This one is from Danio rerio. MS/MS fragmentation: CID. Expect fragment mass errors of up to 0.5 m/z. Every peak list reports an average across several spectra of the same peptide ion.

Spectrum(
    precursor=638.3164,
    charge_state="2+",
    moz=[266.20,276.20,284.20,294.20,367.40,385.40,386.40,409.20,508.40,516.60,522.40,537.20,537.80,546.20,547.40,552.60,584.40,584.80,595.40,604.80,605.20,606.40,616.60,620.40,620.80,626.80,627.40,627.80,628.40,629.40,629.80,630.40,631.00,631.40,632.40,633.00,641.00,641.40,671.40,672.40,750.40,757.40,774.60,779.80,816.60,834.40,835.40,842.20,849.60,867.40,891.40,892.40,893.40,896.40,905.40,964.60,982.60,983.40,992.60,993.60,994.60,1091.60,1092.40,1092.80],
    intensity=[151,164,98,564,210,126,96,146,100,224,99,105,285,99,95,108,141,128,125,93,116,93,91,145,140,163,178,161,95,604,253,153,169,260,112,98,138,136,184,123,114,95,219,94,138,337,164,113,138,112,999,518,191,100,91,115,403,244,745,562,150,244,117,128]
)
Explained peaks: [(294.20, "y(2) +FK"), (409.20, "y(3) +D"), (508.40, "y(4) +V"), (671.40, "y(5) +Y"), (834.40, "y(6) +Y"), (891.40, "y(7) +G"), (992.60, "y(8) +T"), (1091.60, "y(9) +V"), (284.20, "b(3) +SPV"), (385.40, "b(4) +T"), (605.20, "b(6) +GY"), (867.40, "b(8) +YV"), (982.60, "b(9) +D"), (276.20, "y(2)-H2O"), (266.20, "b(3)-H2O"), (750.40, "b(7)-H2O"), (629.40, "parent-H2O++"), (835.40, "y(6) isotope"), (892.40, "y(7) isotope"), (983.40, "b(9) isotope"), (993.60, "y(8) isotope"), (1092.40, "y(9) isotope")]
Leading candidate: SPVTGYYVDFK - very strong, 99%
Modifications: none; Chemical formula: C61H86N12O18; Monoisotopic mass: 1274.6183 Da; Explained intensity: 54%; Bonds covered: 8 of 10